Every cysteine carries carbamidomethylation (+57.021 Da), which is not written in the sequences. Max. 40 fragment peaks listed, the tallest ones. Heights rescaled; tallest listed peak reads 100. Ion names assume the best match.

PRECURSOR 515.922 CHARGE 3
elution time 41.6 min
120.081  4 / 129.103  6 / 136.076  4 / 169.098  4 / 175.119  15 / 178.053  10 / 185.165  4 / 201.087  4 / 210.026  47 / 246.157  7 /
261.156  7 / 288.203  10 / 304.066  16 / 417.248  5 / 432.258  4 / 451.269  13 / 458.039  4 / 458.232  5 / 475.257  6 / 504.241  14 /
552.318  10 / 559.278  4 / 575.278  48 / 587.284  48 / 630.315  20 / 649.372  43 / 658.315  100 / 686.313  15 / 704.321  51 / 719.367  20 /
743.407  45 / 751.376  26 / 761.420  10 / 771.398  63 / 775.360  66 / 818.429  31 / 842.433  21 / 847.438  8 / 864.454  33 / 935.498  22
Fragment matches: 175.119 y1 | 246.157 y2 | 504.241 y4 | 575.278 y5 | 704.321 y6 | 775.360 y7 | 458.232 b4 | 587.284 b5 | 658.315 b6 | 771.398 b7 | 842.433 b8 | 686.313 b13^2 | 743.407 a7 | 201.087 internal EA
Ranking:
* ARTEEALAEAEEAR, 99%
Modified residues: none | Formula: C62H104N20O26 | Calculated mass: 1544.7431 Da | Intensity explained: 58% | Taxon: Chlamydomonas reinhardtii

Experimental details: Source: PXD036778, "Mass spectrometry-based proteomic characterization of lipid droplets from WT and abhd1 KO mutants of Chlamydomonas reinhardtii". In terms of species, the sample is from Chlamydomonas reinhardtii. The sample: material: isolated lipid droplets; treatment: nitrogen starvation; genotype: abhd1-2 knockout. Digestion enzyme: trypsin. Measurements were performed with Q Exactive HF as the instrument.